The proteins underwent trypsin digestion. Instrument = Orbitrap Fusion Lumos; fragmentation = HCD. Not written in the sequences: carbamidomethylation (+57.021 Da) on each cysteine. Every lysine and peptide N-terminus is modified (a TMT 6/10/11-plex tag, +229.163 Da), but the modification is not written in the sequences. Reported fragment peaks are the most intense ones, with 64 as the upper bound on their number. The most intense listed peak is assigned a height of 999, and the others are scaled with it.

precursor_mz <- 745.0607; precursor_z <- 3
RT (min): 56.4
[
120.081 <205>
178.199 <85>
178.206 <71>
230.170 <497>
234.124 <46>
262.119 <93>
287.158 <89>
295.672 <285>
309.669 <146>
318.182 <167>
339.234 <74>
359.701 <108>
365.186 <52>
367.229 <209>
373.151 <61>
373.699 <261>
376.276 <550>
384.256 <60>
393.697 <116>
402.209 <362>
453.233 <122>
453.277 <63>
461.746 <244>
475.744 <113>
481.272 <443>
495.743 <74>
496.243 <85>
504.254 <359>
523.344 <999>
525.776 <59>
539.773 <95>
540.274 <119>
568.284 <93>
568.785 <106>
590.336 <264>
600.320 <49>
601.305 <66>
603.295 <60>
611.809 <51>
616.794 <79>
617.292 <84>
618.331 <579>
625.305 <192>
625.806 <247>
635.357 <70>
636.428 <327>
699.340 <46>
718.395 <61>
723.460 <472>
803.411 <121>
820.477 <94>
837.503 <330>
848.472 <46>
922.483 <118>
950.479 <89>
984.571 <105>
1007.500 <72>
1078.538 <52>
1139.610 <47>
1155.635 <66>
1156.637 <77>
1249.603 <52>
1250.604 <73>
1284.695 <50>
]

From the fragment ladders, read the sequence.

Charge 3+ and m/z 745.0607 put the neutral mass of the precursor at 2232.160 Da.

We read the y series from the C-terminus, starting from water plus a proton (19.018):
y1 376.276: +357.258 = K(+229.16)
y2 523.344: +147.068 = F
y3 636.428: +113.084 = L/I
y4 723.460: +87.032 = S
y5 837.503: +114.043 = N
y6 984.571: +147.068 = F
y8 1155.635: +171.064 = tentatively G + N, order unknown
From the last y ion up to MH+: 1077.53 = a gap that this step does not resolve

b ions: N-terminus first, starting mass one proton (1.007):
b1 367.229: +366.222 = H with the terminal +229.16
b2 481.272: +114.043 = N
b3 618.331: +137.059 = H
b5 803.411: +185.080 = tentatively A + N, or G + Q, order unknown
b6 950.479: +147.068 = F
b7 1007.500: +57.021 = G
b8 1078.538: +71.038 = A
b10 1249.603: +171.065 = tentatively G + N, order unknown

Together the steps give HNH[185.080]FGA[171.065]FNSLFK, with each open stretch written as its mass. Leu and Ile weigh the same, so both are written L.

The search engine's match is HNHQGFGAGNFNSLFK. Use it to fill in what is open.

Gap 185.080 -> QG (185.080)
Gap 171.065 -> GN (171.064)
Its calculated mass is 2232.159 Da, and the precursor gives 2232.160.

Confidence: almost certain
Assigned peaks:
376.28	y1
523.34	y2
636.43	y3
723.46	y4
837.50	y5
984.57	y6
1155.64	y8
367.23	b1
481.27	b2
618.33	b3
309.67	b3++
373.70	b4++
803.41	b5
402.21	b5++
950.48	b6
475.74	b6++
1007.50	b7
504.25	b7++
1078.54	b8
539.77	b8++
568.28	b9++
1249.60	b10
625.31	b10++
820.48	y5-NH3
600.32	b3-H2O
601.31	b3-NH3
365.19	b4-NH3++
393.70	b5-NH3++
495.74	b7-NH3++
616.79	b10-NH3++
339.23	a1
453.28	a2
590.34	a3
922.48	a6
234.12	int(NF-CO)
262.12	int(NF)
120.08	Imm-F
230.17	whole tag
496.24	b7-NH3++ isotope
540.27	b8++ isotope
568.79	b9++ isotope
617.29	b10-NH3++ isotope
625.81	b10++ isotope
1156.64	y8 isotope
1250.60	b10 isotope